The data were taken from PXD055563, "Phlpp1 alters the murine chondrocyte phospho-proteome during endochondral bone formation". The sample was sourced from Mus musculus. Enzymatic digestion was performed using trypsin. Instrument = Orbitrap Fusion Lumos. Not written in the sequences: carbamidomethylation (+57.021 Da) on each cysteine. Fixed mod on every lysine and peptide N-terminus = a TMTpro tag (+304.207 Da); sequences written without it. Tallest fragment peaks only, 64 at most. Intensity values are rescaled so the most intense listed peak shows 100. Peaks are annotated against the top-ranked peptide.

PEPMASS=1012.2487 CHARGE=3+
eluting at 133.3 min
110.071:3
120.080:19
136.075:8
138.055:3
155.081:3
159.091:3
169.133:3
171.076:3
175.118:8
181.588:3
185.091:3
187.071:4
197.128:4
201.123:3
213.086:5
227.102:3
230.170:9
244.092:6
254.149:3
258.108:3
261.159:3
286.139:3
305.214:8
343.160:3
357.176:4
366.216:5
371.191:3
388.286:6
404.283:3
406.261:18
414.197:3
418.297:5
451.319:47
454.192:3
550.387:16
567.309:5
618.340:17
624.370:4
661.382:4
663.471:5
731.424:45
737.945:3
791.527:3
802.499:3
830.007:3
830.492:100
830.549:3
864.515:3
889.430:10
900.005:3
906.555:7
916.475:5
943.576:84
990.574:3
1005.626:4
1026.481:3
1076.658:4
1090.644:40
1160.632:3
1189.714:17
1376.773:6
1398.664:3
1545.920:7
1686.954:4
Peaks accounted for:
451.319  y1
550.387  y2
663.471  y3
791.527  y4
906.555  y5
1005.626  y6
1076.658  y7
1376.773  y10
406.261  b1
618.340  b3
731.424  b4
830.492  b5
943.576  b6
1090.644  b7
1189.714  b8
802.499  a5
185.091  internal PD-28
187.071  internal GE
213.086  internal PD
244.092  internal NE
258.108  internal GEA
261.159  internal LF
286.139  internal VGE
343.160  internal VDQ
357.176  internal DQL
371.191  internal GEAL
414.197  internal NEAV
120.080  immonium F
305.214  intact tag
Candidate: TPDLVLFVGEALVGNEAVDQLVK [99%]
Mods: only the fixed ones | Calculated monoisotopic mass: 3033.7247 Da | Explained intensity: 77% | Bond coverage: 15 of 22 | Cleavage: one end was not made by the enzyme